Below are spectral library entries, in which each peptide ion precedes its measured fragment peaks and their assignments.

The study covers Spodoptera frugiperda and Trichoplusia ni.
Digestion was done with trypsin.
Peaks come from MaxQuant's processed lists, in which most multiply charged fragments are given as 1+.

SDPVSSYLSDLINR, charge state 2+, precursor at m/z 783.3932
  120.08 : 0.03
  126.98 : 0.02
  128.53 : 0.02
  132.02 : 0.02
  136.08 : 0.03 = imm(Y)
  142.67 : 0.02
  159.14 : 0.02
  169.13 : 0.26 = internal-PV-CO
  175.12 : 0.04 = y1
  175.53 : 0.03
  197.13 : 0.12 = internal-PV
  203.06 : 0.02 = b2
  212.10 : 0.03
  230.11 : 0.14
  245.13 : 0.03
  266.15 : 0.04 = internal-PVS-H2O
  284.16 : 0.05 = internal-PVS
  287.55 : 0.02
  289.16 : 0.03 = y2
  300.12 : 0.13 = b3
  359.18 : 0.03
  371.19 : 0.04 = internal-PVSS
  384.70 : 0.02
  402.25 : 0.03 = y3
  496.46 : 0.03
  515.33 : 0.04 = y4
  563.25 : 0.02
  630.36 : 0.03 = y5
  682.36 : 0.04 = y12²⁺
  703.37 : 0.03
  717.39 : 0.18 = y6
  745.19 : 0.03
  830.47 : 0.25 = y7
  993.54 : 0.17 = y8
  1080.58 : 0.18 = y9
  1081.57 : 0.14
  1096.61 : 0.04
  1149.58 : 0.04 = y10-H2O
  1167.60 : 1.00 = y10
  1266.69 : 0.05 = y11
  1267.67 : 0.05
Match confidence: firm

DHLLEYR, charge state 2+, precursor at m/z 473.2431
  124.61 : 0.02
  127.38 : 0.01
  129.10 : 0.04
  136.08 : 0.04 = imm(Y)
  136.09 : 0.02
  143.66 : 0.02
  147.11 : 0.03
  150.67 : 0.02
  158.09 : 0.03 = y1-NH3
  166.06 : 0.03
  175.12 : 0.11 = y1
  199.18 : 0.42 = internal-LL-CO
  225.10 : 0.20 = a2
  227.18 : 0.09 = internal-LL
  229.88 : 0.02
  235.08 : 0.15 = b2-H2O
  236.07 : 0.15
  251.15 : 0.04 = internal-HL
  253.06 : 0.04
  253.09 : 0.84 = b2
  257.16 : 0.04
  258.15 : 0.07
  270.15 : 0.03
  275.17 : 0.15
  298.14 : 0.07
  315.17 : 0.02
  321.16 : 0.09 = y2-NH3
  338.18 : 0.40 = y2
  348.17 : 0.03 = b3-H2O
  366.18 : 0.23 = b3
  375.90 : 0.02
  386.21 : 0.08
  404.22 : 0.03
  415.97 : 0.02
  427.18 : 0.03
  455.73 : 0.08
  464.24 : 0.10 = precursor-H2O²⁺
  467.23 : 0.12 = y3
  580.31 : 0.69 = y4
  604.33 : 0.02
  608.31 : 0.02
  631.28 : 0.03
  693.39 : 1.00 = y5
  701.35 : 0.18
  702.34 : 0.03
  719.36 : 0.49
  786.44 : 0.03
  827.36 : 0.02
  830.46 : 0.21 = y6
  832.44 : 0.16
  833.46 : 0.03
  924.41 : 0.02
Match confidence: firm